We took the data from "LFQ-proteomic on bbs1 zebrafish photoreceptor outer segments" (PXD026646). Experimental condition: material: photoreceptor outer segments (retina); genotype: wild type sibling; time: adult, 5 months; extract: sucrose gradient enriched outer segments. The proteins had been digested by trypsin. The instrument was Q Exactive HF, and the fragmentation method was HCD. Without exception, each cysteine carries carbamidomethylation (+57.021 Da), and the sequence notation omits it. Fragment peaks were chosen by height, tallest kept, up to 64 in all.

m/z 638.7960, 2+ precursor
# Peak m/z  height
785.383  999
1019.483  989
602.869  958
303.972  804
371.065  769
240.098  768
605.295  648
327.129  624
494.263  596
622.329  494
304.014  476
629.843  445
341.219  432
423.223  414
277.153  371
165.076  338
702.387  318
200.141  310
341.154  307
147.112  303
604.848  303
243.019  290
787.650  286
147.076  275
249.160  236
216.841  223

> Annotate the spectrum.
147.112,y(1)
423.223,y(3)
494.263,y(4)
785.383,y(6)
1019.483,y(8)
605.295,y(5)-NH3
240.098,b(2)-H2O
327.129,b(3)-H2O

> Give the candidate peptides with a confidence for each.
- EQSFYQAFEK (0.99)